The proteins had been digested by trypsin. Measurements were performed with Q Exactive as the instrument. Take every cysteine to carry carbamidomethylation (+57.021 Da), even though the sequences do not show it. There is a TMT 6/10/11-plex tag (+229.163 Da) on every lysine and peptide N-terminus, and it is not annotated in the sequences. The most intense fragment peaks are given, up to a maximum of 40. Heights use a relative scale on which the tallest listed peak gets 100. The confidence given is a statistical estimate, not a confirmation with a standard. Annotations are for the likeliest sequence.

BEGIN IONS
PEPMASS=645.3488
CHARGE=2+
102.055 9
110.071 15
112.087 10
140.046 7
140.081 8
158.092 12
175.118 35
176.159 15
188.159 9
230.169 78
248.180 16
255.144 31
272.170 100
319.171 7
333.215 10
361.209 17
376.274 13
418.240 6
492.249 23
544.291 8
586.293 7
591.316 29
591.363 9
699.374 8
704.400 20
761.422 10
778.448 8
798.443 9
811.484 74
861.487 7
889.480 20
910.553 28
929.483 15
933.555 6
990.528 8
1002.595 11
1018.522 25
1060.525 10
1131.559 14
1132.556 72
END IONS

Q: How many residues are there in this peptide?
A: 9 residues in total.

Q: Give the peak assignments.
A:
175.12 y1 +R
272.17 y2 +P
586.29 y5 +GQE
699.37 y6 +L
798.44 y7 +V
929.48 y8 +M
361.21 b1 +M
492.25 b2 +M
591.32 b3 +V
704.40 b4 +L
761.42 b5 +G
889.48 b6 +Q
1018.52 b7 +E
158.09 y1-NH3
255.14 y2-NH3
333.22 a1
861.49 a6
990.53 a7
102.06 imm. E
112.09 imm. R-NH3
230.17 whole tag

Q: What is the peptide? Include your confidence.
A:
* MMVLGQEPR: 99%

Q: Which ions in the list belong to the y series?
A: y1, y2, y5, y6, y7 and y8.